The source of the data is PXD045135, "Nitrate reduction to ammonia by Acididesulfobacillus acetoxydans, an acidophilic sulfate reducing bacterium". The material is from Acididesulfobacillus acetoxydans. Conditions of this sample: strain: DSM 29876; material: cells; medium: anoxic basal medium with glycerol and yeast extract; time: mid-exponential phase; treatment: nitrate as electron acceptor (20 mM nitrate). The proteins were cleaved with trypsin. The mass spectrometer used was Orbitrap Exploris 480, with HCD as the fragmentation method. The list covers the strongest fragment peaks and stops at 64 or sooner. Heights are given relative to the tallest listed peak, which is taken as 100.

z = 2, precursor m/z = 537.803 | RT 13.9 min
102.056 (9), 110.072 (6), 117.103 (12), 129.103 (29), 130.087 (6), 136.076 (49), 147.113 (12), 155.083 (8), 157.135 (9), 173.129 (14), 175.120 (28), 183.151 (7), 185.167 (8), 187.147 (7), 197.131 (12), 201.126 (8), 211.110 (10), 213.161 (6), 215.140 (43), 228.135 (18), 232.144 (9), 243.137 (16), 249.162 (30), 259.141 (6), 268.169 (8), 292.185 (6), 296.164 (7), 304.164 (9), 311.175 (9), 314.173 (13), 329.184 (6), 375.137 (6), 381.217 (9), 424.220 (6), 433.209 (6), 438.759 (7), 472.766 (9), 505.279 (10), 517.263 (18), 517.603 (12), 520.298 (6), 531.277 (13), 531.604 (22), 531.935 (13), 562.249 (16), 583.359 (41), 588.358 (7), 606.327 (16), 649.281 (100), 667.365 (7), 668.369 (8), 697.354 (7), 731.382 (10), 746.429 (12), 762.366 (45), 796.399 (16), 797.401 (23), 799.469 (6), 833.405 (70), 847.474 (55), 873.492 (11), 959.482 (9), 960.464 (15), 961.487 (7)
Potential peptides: {"VQTYPPITR": "probable, 95%"}
Elemental formula: C49H79N13O14 | Explained intensity: 23% | Backbone bonds with an ion: 4 of 8 | Order not fixed by the main ion series: V1-Q2, P5-T8
Fragment ions:
* 136.08 = Imm-Y
* 175.12 = y(1)
* 211.11 = b(2)-NH3
* 228.14 = b(2)
* 259.14 = y(2)-NH3
* 292.19 = y(5) 2+
* 311.18 = b(3)-H2O
* 329.18 = b(3)
* 583.36 = y(5)
* 746.43 = y(6)
* 847.47 = y(7)
Probably mixed in: ELALSEEER [z=2] - b(2) 243.14, y(2) 304.16, b(3) 314.17, y(3) 433.21, y(4) 562.25, y(5) 649.28, y(6) 762.37, y(7) 833.41